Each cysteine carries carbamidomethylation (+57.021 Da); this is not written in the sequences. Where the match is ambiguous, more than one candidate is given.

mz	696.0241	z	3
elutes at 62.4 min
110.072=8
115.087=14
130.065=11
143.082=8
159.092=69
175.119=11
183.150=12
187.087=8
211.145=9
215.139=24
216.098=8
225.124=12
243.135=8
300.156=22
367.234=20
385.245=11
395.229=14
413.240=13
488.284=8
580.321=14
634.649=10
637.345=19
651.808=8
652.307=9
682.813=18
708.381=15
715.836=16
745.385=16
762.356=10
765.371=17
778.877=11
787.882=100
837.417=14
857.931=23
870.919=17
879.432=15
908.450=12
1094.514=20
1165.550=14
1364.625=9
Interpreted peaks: y1 (175.119), y6 (580.321), y7 (637.345), y8 (708.381), y14 (1364.625), y14²⁺ (682.813), y16²⁺ (787.882), y17²⁺ (837.417), b2 (243.135), b3 (300.156), b4 (413.240), y16-H2O²⁺ (778.877), b2-H2O (225.124), b4-H2O (395.229), a2 (215.139), a4 (385.245), int(PL-CO) (183.150), int(PL) (211.145), int(GLVP) (367.234), imm(H) (110.072)
Sequence: ELGLVPLTDDTSHAGPPGPGR
Estimated confidence: 0.99
Mass error: +0.7 ppm
Bonds covered: 9 of 20
Protein: Solute carrier family 2, facilitated glucose transporter member 9 (SLC2A9, Q9NRM0)
Protein positions: 11-31

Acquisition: Source organism: Homo sapiens. The sample: material: bladder tissue; method: LC-MS/MS, Q Exactive HF. enzyme=trypsin. Dissociation method: HCD.